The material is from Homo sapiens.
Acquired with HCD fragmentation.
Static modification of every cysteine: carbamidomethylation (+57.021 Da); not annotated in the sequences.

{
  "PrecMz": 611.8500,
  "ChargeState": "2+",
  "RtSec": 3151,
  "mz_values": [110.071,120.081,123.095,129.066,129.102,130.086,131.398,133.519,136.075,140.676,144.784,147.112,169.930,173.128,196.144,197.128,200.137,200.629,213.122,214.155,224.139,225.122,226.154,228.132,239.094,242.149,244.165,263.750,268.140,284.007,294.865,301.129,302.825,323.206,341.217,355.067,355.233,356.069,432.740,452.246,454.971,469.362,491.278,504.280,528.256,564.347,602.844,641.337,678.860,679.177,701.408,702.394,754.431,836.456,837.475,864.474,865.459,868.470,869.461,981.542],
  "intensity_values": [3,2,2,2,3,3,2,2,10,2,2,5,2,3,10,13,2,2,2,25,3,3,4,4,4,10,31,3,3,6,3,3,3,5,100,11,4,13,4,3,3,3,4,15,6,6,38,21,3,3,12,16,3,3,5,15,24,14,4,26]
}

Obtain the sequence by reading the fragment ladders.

The precursor has m/z 611.8500 and charge 2+, which gives a neutral mass of 1221.685 Da.

y ladder, read from the C-terminal end, beginning with water plus a proton (19.018):
y1 147.112: +128.094 = K
y2 244.165: +97.053 = P
y3 341.217: +97.052 = P
y4 504.280: +163.063 = Y
y5 641.337: +137.057 = H
y7 868.470: +227.133 = a gap that may be A + R, or L/I + N, or Q + V (this step gives no order)
y8 981.542: +113.072 = L/I
Whole peptide (MH+) minus the last y ion: 241.15 = a gap that may be L/I + Q (this step gives no order)

Start at 1.007 (a proton) and follow the b series from the N-terminus:
b2 242.149: +241.142 = a gap that may be L/I + Q (this step gives no order)
b3 355.233: +113.084 = L/I

Partial sequence: [241.142 Da]L[227.133 Da]HYPPK. Read L as L or I.

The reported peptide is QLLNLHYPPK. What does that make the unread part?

Gap 241.142 -> QL (241.143)
Gap 227.133 -> NL (227.127)
Its calculated mass is 1221.687 Da, and the precursor gives 1221.685.

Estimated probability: 99%
Marked peaks: [(147.112, "y1+"), (244.165, "y2+"), (341.217, "y3+"), (504.280, "y4+"), (641.337, "y5+"), (868.470, "y7+"), (981.542, "y8+"), (491.278, "y8++"), (242.149, "b2+"), (355.233, "b3+"), (129.102, "y1-H2O+"), (130.086, "y1-NH3+"), (226.154, "y2-H2O+"), (323.206, "y3-H2O+"), (224.139, "b2-H2O+"), (225.122, "b2-NH3+"), (452.246, "b4-NH3+"), (564.347, "b5-H2O+"), (701.408, "b6-H2O+"), (702.394, "b6-NH3+"), (864.474, "b7-H2O+"), (865.459, "b7-NH3+"), (432.740, "b7-H2O++"), (214.155, "a2+"), (602.844, "prec-H2O++"), (200.137, "internal-LN-CO"), (228.132, "internal-LN"), (301.129, "internal-HY"), (528.256, "internal-NLHY"), (110.071, "imm(H)"), (136.075, "imm(Y)")]